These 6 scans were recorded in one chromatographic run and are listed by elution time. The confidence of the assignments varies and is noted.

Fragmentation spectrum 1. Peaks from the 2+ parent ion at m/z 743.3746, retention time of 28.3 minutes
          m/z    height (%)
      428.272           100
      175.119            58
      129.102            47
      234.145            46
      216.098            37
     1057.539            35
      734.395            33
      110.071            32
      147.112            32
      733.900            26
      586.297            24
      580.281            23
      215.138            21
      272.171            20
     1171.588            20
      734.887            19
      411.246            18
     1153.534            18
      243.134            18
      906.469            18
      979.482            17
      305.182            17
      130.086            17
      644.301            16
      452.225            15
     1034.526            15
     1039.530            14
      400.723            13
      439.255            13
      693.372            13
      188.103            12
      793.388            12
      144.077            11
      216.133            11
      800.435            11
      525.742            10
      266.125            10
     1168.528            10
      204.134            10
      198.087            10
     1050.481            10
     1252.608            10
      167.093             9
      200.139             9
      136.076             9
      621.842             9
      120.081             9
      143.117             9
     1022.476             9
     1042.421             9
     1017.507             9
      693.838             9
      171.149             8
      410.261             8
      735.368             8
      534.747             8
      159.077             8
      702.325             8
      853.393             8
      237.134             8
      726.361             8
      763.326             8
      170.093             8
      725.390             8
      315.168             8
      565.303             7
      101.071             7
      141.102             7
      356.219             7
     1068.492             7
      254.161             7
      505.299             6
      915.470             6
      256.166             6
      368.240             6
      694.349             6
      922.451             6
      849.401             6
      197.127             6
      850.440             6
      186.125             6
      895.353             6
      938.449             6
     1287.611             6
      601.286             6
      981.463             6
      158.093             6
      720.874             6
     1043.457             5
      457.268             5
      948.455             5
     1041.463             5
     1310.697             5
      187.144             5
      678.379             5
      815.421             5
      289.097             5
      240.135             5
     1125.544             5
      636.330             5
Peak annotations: Imm-Q (101.071); Imm-H (110.071); y1-H2O (129.102); y1-NH3 (130.086); y1 (147.112); a2 (188.103); b2-H2O (198.087); b2 (216.098); y2-H2O (216.133); y2 (234.145); y3 (305.182); b3 (315.168); b4 (452.225); y5 (505.299); b9-H2O++ (525.742); b9++ (534.747); b5 (580.281); y10++ (586.297); b6 (693.372); y7 (793.388); b7 (853.393); y8 (906.469); b8 (981.463); y9-NH3 (1017.507); y9 (1034.526); b9-H2O (1050.481); b9 (1068.492); y10 (1171.588); b11 (1252.608)
Best candidate: (+57.02)-SAVHQLC(+57.02)QSLASK
Certainty: 0.70

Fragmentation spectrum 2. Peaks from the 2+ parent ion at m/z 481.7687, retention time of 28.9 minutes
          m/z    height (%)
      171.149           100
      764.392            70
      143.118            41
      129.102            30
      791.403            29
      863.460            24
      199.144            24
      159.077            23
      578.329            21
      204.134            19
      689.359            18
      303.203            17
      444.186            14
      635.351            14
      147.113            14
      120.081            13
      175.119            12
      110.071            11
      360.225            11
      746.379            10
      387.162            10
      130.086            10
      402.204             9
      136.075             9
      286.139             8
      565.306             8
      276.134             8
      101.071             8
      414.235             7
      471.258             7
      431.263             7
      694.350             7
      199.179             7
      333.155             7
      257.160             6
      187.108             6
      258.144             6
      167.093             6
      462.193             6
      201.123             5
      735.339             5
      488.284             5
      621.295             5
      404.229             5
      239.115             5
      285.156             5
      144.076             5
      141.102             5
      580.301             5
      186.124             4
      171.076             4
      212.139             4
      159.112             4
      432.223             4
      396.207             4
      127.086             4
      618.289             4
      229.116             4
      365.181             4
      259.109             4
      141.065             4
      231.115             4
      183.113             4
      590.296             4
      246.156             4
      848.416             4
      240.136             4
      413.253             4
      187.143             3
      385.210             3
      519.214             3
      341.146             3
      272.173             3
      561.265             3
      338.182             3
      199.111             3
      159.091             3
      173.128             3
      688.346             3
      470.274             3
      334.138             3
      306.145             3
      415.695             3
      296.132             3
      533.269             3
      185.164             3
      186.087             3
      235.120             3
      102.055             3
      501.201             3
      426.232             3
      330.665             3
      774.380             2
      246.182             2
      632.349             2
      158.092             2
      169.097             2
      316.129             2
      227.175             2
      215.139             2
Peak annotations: Imm-Q (101.071); Imm-F (120.081); y1-H2O (129.102); y1-NH3 (130.086); y1 (147.113); a2 (171.149); b2 (199.144); y2 (246.182); internal QGV (285.156); y3 (303.203); internal FQG (333.155); b3 (385.210); y4-H2O (413.253); y4-NH3 (414.235); y4 (431.263); internal FQGV (432.223); internal VE(+57.02)FQ (561.265); y5 (578.329); y6-H2O (746.379); y6 (764.392); y7 (863.460)
Best candidate: VVE(+57.02)FQGVK
Certainty: 0.90
Protein match: Legumain (LGMN, F6QSX9)
Order not fixed by the main ion series: none

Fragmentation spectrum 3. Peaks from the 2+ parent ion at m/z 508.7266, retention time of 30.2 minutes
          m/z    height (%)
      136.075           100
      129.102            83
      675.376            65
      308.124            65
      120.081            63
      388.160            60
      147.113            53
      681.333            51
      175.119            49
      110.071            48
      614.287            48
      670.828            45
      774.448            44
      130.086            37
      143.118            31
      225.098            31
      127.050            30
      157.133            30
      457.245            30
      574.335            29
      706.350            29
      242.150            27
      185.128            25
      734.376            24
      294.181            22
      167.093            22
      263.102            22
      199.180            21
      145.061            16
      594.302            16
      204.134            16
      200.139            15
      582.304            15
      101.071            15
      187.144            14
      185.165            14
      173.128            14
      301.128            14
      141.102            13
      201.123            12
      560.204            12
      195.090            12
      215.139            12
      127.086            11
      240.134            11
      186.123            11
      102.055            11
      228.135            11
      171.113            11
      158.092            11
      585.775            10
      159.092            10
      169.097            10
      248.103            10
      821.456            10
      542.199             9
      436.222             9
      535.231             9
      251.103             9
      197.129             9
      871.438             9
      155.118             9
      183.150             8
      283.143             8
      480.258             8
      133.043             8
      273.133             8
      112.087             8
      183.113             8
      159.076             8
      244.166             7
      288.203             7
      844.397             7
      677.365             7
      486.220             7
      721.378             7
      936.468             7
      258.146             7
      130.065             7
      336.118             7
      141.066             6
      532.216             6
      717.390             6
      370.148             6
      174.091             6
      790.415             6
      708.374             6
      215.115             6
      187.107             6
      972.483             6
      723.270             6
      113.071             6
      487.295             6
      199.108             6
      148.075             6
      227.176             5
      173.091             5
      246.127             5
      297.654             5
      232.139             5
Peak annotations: Imm-H (110.071); Imm-F (120.081); y1-H2O (129.102); y1-NH3 (130.086); Imm-Y (136.075); a1 (145.061); y1 (147.113); y2 (294.181); y4++ (297.654); a2 (308.124); b2 (336.118); internal YSH-H2O (370.148); internal YSH (388.160); y3 (457.245); a4 (532.216); internal SHYF (535.231); b4-H2O (542.199); b4 (560.204); y4 (594.302); y5 (681.333); b5 (723.270); y6 (844.397)
Best candidate: D(+57.02)YSHYFK
Certainty: 0.55
Runners-up: (+57.02)-DYSHYFK 0.30
Protein match: Keratin, type I cytoskeletal 19 (A0A3Q2L5E0)

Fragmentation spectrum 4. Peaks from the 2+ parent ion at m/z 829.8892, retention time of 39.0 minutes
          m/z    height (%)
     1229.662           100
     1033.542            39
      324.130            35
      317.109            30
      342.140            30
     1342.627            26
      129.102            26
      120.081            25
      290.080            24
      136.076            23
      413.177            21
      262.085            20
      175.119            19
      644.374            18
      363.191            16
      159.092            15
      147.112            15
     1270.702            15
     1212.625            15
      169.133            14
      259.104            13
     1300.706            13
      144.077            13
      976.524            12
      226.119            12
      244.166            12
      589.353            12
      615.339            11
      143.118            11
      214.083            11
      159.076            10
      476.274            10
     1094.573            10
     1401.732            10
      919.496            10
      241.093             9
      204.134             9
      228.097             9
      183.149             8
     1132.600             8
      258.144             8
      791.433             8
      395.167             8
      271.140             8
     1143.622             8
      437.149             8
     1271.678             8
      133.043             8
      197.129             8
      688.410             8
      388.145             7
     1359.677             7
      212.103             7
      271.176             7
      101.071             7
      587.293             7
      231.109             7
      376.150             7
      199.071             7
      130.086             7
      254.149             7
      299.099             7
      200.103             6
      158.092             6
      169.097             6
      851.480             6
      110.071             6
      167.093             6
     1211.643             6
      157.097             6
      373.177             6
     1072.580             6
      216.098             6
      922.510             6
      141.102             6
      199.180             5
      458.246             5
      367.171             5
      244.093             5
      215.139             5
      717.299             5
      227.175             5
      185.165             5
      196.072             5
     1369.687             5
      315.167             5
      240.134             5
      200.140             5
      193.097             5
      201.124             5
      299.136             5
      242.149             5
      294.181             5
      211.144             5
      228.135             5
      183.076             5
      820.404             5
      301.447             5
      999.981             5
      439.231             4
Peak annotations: Imm-Q (101.071); Imm-F (120.081); y1-H2O (129.102); y1-NH3 (130.086); a1 (133.043); Imm-Y (136.076); y1 (147.112); y2-H2O (258.144); a2 (262.085); b2 (290.080); y3 (363.191); b3 (437.149); y4 (476.274); y5 (589.353); y7 (851.480); y8 (922.510); y9 (1094.573); y11 (1369.687)
Best candidate: C(+57.02)EFQD(+57.02)AYVLLSEK
Certainty: 0.75

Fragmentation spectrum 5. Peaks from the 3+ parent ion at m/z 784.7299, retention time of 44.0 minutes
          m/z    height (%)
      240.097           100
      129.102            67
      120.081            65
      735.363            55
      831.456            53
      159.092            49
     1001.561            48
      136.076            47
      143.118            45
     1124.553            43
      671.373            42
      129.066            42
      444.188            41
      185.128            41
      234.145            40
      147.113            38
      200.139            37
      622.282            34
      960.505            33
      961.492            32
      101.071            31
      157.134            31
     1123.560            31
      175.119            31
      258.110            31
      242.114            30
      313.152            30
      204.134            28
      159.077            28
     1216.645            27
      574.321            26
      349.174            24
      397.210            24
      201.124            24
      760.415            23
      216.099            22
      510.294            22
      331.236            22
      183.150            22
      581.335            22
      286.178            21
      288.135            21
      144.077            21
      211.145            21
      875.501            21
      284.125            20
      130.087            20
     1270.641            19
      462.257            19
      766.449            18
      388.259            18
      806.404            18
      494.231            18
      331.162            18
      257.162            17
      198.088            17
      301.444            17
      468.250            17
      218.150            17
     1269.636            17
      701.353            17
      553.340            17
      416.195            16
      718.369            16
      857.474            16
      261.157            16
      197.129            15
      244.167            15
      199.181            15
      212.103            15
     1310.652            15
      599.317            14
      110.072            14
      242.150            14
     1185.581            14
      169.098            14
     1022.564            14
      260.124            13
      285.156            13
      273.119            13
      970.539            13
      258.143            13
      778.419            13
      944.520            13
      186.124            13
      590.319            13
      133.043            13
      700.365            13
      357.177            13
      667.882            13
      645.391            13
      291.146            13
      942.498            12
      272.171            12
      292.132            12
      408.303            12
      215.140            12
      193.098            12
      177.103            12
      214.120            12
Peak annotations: Imm-Q (101.071); y1-H2O (129.102); y1-NH3 (130.087); Imm-C(cam) (133.043); Imm-Y (136.076); y1 (147.113); b1 (159.077); y2-H2O (200.139); y2-NH3 (201.124); y2 (218.150); b2-H2O (242.114); internal GLA (242.150); internal GIS (258.143); b2 (260.124); internal SQG (273.119); b3-H2O (313.152); b3 (331.162); y3 (331.236); internal GLAD (357.177); b4 (494.231); b5 (622.282); y6 (645.391); b6 (735.363); y7 (760.415); b7 (806.404); y8 (831.456); y10 (1001.561); y12 (1216.645)
Best candidate: (+57.02)-TTAYQIAC(+57.02)GISQGLADNTVIAK
Certainty: 0.90
Protein match: threonine--tRNA ligase (TARS1, A0A9L0SZP2)
Order not fixed by the main ion series: C8-I10, S11-Q12, G13-L14, N17-V19

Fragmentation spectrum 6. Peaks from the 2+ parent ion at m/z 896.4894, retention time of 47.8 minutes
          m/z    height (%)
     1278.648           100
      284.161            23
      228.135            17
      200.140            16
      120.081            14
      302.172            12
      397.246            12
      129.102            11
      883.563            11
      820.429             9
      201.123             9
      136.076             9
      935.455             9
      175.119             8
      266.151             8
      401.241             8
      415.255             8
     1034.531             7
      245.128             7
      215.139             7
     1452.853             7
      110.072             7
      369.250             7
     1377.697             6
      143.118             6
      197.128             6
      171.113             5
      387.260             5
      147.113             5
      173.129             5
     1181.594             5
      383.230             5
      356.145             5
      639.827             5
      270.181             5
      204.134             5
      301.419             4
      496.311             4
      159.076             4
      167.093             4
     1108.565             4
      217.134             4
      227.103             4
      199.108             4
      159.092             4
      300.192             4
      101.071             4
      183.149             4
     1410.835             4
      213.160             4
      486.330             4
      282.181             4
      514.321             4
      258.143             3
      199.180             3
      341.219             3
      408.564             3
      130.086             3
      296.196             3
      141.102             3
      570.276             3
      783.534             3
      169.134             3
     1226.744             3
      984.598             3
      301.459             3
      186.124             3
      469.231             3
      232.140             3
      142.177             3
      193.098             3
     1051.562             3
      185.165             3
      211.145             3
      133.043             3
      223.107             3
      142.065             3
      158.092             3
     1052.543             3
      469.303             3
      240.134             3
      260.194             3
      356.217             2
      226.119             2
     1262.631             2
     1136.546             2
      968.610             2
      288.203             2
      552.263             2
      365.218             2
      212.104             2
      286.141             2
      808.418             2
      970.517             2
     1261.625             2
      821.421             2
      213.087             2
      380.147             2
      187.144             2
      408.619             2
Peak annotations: Imm-Q (101.071); Imm-F (120.081); y1-NH3 (158.092); internal SL-CO (173.129); y1 (175.119); internal LV-CO (185.165); a2 (187.144); b2-H2O (197.128); internal SL (201.123); internal LV (213.160); b2 (215.139); internal PF-CO (217.134); internal PF (245.128); internal SLV-H2O (282.181); b3-H2O (284.161); internal VDA (286.141); internal SLV (300.192); b3 (302.172); a4 (387.260); b4-H2O (397.246); internal TSLV (401.241); b4 (415.255); a5 (486.330); b5-H2O (496.311); b5 (514.321); y10++ (639.827); y6 (820.429); y7 (935.455); y8 (1034.531); y9 (1181.594); y10-NH3 (1261.625); y10-NH3 isotope (1262.631); y10 (1278.648)
Best candidate: LTSLVPFVDAFQLE(+57.02)R
Certainty: 0.70

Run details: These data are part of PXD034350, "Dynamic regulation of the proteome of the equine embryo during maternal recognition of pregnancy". The sample was obtained from Equus caballus. The study examines how the proteome and transcriptome of the equine embryo change during maternal recognition of pregnancy. Embryos were collected by uterine flushing from mares on days 10 to 13 after ovulation, and proteins were compared mainly between small (≤5 mm) and large (≥7 mm) embryos. Experimental condition: material: embryo (conceptus). Protein cleavage by trypsin. Recorded with HCD fragmentation (instrument: Q Exactive HF).